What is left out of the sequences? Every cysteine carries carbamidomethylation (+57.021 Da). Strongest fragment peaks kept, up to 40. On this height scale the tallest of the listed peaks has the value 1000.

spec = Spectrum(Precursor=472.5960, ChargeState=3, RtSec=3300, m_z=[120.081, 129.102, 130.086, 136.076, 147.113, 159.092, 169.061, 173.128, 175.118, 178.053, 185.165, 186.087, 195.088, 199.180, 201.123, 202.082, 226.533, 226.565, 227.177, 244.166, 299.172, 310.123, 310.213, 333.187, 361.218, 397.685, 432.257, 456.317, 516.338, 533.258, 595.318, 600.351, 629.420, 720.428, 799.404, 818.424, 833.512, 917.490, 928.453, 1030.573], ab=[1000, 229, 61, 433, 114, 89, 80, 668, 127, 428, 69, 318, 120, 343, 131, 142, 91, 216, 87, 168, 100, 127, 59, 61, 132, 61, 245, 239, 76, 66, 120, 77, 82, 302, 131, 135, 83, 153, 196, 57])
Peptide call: SLGQIVEEVKADK
P(correct): 90%
Runners-up: none
Elemental formula: C61H106N16O22
Monoisotopic mass: 1414.7668 Da
Mass error: -0.4 ppm
Matched intensity: 21%
Bonds covered: 5 of 12
Protein match: S-layer protein (Ferpe_1923, H9UEM9)
Species: Fervidobacterium pennivorans
Fragment assignments:
147.113,y1
818.424,y7
917.490,y8
1030.573,y9
201.123,b2
129.102,y1-H2O
130.086,y1-NH3
173.128,a2

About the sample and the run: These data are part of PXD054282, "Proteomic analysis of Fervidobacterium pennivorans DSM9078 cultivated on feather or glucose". The sample derives from Fervidobacterium pennivorans DSM 9078. Experimental condition: strain: DSM 9078; genome: CP003260. Proteins were subjected to digestion with trypsin. Instrument = Orbitrap Exploris 480.